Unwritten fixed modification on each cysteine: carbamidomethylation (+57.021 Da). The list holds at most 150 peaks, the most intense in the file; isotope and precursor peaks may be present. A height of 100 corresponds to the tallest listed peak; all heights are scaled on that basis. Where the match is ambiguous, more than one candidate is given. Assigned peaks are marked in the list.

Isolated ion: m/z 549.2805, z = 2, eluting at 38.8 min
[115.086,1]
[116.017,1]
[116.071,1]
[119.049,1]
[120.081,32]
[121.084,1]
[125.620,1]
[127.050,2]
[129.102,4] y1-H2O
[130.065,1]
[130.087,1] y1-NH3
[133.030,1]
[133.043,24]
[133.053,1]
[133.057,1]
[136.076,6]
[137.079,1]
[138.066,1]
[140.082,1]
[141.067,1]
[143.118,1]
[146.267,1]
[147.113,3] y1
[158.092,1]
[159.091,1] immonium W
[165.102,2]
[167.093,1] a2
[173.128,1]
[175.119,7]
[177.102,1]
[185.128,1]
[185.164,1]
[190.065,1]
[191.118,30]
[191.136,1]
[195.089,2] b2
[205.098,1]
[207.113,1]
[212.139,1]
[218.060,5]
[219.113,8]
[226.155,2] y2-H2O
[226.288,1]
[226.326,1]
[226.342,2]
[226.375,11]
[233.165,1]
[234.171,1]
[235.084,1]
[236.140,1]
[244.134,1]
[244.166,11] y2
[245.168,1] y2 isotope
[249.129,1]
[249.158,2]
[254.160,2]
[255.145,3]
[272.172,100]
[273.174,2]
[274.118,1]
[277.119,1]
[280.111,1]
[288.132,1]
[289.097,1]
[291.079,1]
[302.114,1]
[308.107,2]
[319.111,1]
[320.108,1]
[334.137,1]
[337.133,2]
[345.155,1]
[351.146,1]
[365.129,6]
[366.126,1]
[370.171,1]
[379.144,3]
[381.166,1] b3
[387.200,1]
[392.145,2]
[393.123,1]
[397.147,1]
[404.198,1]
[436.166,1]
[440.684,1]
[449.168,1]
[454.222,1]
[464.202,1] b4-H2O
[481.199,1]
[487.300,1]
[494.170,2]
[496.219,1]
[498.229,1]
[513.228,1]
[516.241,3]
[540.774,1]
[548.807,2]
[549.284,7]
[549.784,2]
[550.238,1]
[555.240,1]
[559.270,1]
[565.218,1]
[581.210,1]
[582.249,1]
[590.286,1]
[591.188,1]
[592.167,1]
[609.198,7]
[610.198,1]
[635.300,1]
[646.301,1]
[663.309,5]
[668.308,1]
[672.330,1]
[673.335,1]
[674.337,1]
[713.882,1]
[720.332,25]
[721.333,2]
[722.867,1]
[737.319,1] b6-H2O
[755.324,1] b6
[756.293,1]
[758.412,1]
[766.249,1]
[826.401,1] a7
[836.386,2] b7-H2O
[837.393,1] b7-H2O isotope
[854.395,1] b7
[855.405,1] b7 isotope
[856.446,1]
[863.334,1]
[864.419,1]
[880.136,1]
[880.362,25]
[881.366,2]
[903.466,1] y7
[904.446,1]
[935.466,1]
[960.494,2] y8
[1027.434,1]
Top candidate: HGWTWSVPK [fairly high]
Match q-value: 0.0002 | Source protein: StAR-related lipid transfer protein 13 (STARD13, Q9Y3M8) | Position in protein: 637-645 | Neutral mass: 1096.546 Da | Residues the ladder does not order: T4-S6
Further peaks fit a co-eluting peptide: AFCGFEDPR/2 at m/z 549.74, with y1 175.119, b2 219.113, y2 272.172, b3 379.144, y3 387.200, b4 436.166, y4 516.241, y5 663.309, y6 720.332, y7 880.362, y8 1027.434

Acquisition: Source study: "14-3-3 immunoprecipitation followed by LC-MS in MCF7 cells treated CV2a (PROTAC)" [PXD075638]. Taxon: Homo sapiens. The protease used was trypsin. The measurements used Orbitrap Exploris 480 as the mass spectrometer and HCD for fragmentation.